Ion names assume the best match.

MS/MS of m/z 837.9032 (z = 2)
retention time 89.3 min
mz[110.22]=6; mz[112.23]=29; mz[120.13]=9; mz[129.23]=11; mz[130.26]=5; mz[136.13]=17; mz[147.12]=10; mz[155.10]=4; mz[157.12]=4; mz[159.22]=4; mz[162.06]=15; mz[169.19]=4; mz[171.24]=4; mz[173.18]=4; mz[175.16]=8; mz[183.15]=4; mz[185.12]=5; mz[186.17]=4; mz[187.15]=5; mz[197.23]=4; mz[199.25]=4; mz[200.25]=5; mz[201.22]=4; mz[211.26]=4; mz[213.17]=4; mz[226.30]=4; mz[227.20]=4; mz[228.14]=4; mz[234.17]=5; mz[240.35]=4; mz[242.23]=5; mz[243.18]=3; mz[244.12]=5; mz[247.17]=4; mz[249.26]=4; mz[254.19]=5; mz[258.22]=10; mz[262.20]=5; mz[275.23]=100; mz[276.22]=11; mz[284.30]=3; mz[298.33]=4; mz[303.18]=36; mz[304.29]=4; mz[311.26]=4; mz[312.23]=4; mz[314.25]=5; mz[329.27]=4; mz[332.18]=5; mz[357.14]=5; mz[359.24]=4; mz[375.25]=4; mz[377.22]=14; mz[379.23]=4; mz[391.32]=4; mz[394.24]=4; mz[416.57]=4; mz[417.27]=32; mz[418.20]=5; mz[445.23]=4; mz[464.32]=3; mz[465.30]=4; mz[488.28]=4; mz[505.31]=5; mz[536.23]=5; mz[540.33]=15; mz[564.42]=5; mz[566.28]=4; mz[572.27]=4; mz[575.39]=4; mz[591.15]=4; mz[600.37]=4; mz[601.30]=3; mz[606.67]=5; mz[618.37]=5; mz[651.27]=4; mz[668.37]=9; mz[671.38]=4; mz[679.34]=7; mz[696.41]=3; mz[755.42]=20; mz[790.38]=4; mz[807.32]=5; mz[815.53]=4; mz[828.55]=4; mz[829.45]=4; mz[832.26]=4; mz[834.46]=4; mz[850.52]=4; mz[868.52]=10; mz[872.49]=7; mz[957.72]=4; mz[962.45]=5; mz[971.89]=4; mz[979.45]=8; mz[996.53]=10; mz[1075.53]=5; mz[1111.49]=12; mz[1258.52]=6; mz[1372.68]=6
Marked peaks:
ion	m/z
y1	147.12
y2	276.22
y3	377.22
y4	540.33
y5	668.37
y6	755.42
y7	868.52
y8	996.53
y9	1111.49
y11	1372.68
b2	303.18
b3	417.27
b4	564.42
b5	679.34
b6	807.32
y1-H2O	129.23
y2-H2O	258.22
y3-H2O	359.24
y7-H2O	850.52
b6-NH3	790.38
a1	162.06
a2	275.23
a4	536.23
immonium F	120.13
immonium Y	136.13
b3 13C	418.20
Call: (+26)-YLNFDQLSQYTEK
Assignment confidence: probable, 90%
Theoretical neutral mass: 1673.7937 Da
Share of listed intensity explained: 53%
Bonds covered: 11 of 12
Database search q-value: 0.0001

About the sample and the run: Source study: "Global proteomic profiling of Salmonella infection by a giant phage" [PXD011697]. Taxon: Salmonella phage SPN3US. Sample conditions: material: cells; medium: M9CA medium with glucose. Peptides were generated by digestion with trypsin. Source instrument: Orbitrap Fusion Lumos. Expect fragment mass errors of up to 0.5 m/z.